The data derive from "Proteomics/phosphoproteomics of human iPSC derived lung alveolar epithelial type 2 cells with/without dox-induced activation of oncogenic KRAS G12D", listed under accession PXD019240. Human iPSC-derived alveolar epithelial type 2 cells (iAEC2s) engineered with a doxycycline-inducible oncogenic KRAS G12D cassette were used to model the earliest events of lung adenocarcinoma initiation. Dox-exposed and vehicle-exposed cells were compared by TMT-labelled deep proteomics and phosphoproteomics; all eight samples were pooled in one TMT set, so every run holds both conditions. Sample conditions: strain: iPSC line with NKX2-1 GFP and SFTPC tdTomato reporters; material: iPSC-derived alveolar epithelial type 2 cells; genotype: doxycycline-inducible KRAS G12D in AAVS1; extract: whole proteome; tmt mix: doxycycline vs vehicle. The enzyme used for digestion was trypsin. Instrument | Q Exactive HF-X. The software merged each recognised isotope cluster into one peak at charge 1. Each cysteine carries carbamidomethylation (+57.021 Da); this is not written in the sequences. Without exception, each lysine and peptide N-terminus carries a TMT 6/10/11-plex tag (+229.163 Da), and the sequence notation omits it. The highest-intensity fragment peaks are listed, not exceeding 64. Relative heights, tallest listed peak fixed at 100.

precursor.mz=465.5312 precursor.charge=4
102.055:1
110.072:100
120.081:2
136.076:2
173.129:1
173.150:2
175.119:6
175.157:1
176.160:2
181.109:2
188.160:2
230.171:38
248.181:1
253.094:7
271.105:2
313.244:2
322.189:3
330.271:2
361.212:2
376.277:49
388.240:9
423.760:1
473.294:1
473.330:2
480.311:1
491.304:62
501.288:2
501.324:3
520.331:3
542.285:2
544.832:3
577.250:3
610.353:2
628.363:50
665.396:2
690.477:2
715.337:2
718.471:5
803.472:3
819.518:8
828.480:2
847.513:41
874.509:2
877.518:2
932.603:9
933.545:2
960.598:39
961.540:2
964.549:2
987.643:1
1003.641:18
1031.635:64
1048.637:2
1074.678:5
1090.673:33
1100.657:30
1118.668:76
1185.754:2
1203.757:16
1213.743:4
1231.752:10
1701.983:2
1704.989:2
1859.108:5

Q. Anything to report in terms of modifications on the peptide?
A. None to report.

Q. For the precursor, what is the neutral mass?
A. First m/z − 1.00728, then × 4: 1858.096 Da.

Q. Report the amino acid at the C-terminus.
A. Lysine [K].

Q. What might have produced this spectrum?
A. MKELASLHDK, probability 99%

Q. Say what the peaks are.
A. 102.055: imm. E, 110.072: imm. H, 230.171: whole tag, 253.094: int HD, 361.212: b1, 376.277: y1, 473.294: y2-H2O, 491.304: y2, 610.353: y3-H2O, 628.363: y3, 690.477: a2, 718.471: b2, 819.518: a3, 828.480: y5, 847.513: b3, 932.603: a4, 960.598: b4, 1003.641: a5, 1031.635: b5, 1090.673: a6, 1100.657: b6-H2O, 1118.668: b6, 1203.757: a7, 1213.743: b7-H2O, 1231.752: b7, 1859.108: parent

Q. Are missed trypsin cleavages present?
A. After K2; 1 in total.